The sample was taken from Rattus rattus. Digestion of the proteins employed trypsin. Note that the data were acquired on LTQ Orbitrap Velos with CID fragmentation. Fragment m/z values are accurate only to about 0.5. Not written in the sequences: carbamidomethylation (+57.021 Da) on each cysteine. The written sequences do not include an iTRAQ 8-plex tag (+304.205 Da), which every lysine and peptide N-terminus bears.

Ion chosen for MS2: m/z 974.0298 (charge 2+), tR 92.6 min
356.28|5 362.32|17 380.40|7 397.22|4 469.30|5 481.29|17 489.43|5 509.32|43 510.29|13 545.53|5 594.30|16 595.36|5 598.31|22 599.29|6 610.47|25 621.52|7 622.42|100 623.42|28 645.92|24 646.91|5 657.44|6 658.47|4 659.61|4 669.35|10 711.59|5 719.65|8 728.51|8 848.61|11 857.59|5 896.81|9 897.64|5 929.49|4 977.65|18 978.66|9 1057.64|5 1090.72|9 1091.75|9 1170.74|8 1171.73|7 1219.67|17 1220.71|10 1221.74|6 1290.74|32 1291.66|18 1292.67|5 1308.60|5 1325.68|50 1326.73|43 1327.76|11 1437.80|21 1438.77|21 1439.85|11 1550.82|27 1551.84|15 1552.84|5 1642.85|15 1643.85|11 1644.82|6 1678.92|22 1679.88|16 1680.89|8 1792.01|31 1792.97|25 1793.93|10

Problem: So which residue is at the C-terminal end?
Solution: It is histidine (H).

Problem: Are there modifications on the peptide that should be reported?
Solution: Modifications to report: none.

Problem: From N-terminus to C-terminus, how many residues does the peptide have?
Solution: 14 residues.

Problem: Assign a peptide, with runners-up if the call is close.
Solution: {"GFIPEELEAFIQLH": 0.99}

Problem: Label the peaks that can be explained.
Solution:
362.32,b1+
397.22,y3+
481.29,a2+
509.32,b2+
510.29,y4+
594.30,a3+
622.42,b3+
623.42,b3+ iso1
657.44,y5+
728.51,y6+
848.61,b5+
857.59,y7+
977.65,b6+
978.66,b6+ iso1
1090.72,b7+
1219.67,b8+
1220.71,b8+ iso1
1290.74,b9+
1291.66,b9+ iso1
1308.60,y11-NH3+
1325.68,y11+
1326.73,y11+ iso1
1437.80,b10+
1438.77,y12+
1439.85,y12+ iso1
1550.82,b11+
1551.84,b11+ iso1
1678.92,b12+
1679.88,b12+ iso1
1792.01,b13+
1792.97,b13+ iso1

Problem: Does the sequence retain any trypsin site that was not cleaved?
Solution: It has none.